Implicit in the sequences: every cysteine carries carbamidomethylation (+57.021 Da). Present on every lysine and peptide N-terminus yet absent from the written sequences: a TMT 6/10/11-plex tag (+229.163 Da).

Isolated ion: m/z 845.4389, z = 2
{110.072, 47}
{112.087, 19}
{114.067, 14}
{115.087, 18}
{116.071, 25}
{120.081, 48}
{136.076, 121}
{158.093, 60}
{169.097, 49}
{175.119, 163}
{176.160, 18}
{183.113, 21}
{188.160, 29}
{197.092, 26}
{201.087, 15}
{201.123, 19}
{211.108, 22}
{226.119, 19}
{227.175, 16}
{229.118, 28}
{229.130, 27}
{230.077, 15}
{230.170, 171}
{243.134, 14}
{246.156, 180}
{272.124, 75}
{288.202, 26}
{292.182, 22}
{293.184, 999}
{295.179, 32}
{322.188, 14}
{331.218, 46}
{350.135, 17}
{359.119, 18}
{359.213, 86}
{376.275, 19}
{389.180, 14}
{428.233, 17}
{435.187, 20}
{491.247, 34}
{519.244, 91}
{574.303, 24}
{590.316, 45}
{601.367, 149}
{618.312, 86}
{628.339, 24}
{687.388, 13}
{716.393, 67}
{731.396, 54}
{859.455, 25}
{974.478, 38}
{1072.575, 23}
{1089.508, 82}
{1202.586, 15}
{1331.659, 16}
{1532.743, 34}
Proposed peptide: ECVLQDDLLEAR 99%
Chemical formula: C68[13C]4H121N18[15N]O25S; Theoretical neutral mass: 1688.8606 Da; Matched intensity: 43%; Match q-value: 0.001; Residues the ladder does not order: L9-E10
Peak identities: Imm-R-NH3 = 112.087, y(1)-NH3 = 158.093, y(1) = 175.119, y(2)-NH3 = 229.130, tag ion = 230.170, y(2) = 246.156, a(1) = 331.218, int(QDD) = 359.119, b(1) = 359.213, a(2) = 491.247, b(2) = 519.244, a(3) = 590.316, y(5) = 601.367, b(3) = 618.312, y(6) = 716.393, b(4) = 731.396, b(5) = 859.455, b(6) = 974.478, b(7) = 1089.508, b(8) = 1202.586, y(11) = 1331.659

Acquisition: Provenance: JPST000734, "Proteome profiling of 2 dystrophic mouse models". Origin (species): Mus musculus. Sample details: strain: C57BL/6 background; material: tibialis anterior muscle; health: mixed: healthy and Duchenne muscular dystrophy models; multiplexed genotypes: wild type, mdx, mdx52 (3 mice each); fraction: IEF fraction 09. The enzyme used for digestion was trypsin. MS/MS on Q Exactive, fragmentation by HCD.